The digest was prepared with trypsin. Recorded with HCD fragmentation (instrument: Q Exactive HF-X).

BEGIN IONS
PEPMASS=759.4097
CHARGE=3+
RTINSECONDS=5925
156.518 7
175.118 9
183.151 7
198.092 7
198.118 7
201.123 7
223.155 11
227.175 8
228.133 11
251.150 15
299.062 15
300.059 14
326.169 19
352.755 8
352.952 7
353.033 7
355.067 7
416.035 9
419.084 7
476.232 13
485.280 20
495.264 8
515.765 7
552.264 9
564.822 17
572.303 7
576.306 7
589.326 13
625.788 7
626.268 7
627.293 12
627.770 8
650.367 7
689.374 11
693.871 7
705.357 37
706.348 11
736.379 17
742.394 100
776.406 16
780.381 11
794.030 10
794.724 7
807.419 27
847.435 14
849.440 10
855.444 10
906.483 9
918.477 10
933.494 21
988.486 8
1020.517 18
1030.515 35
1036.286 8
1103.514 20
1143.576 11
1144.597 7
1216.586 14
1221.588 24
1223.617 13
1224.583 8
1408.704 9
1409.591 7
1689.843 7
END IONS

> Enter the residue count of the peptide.
Length: 20 residues.

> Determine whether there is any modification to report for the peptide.
None to report.

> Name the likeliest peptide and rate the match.
* HIPLDEPIDLLNVAFIAEEK [confident]

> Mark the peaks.
705.357 [b(6)], 1030.515 [b(9)], 807.419 [y(7)], 326.169 [int. PLD], 1020.517 [y(9)], 736.379 [y(6)], 251.150 [b(2)], 589.326 [y(5)], 476.232 [y(4)], 1143.576 [b(10)], 223.155 [a(2)], 552.264 [int. PLDEP], 906.483 [y(8)], 572.303 [b(10)^2], 515.765 [b(9)^2], 576.306 [b(5)]

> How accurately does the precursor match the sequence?
theoretical_mz=759.4106; error=-1.2 ppm.

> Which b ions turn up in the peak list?
b2, b5, b6, b9 and b10.